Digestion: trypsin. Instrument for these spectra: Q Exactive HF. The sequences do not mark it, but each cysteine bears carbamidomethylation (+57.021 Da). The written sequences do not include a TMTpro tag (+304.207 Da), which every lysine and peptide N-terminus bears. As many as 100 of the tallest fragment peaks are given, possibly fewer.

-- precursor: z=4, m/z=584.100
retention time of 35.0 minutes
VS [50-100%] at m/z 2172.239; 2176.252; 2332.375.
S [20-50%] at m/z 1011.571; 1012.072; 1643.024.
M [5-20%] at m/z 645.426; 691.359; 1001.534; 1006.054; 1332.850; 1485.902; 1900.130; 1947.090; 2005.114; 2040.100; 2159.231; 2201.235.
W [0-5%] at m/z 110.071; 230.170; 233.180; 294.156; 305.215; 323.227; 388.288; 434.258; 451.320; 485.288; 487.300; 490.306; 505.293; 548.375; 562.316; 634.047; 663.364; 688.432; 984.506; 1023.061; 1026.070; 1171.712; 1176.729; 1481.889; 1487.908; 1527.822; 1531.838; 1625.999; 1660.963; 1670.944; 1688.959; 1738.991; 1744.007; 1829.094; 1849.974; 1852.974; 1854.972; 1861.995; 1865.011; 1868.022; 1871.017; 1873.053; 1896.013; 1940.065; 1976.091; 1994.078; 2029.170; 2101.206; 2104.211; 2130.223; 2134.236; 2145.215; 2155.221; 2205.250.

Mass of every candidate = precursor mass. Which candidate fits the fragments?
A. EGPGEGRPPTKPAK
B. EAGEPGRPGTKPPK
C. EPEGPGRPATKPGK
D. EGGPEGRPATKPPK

Option B, EAGEPGRPGTKPPK. Number of matched b and y ions: 4 for A, 14 for B, 4 for C and 7 for D.

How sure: confident, 99%
Peak identities:
305.215	cleaved tag
434.258	b1
451.320	y1
505.293	b2
548.375	y2
562.316	b3
634.047	y13+++
645.426	y3
663.364	a4
691.359	b4
984.506	b7-NH3
1001.534	b7
1332.850	y7
1625.999	y10-NH3
1643.024	y10
1660.963	a11
1670.944	b11-H2O
1688.959	b11
1829.094	y12
1900.130	y13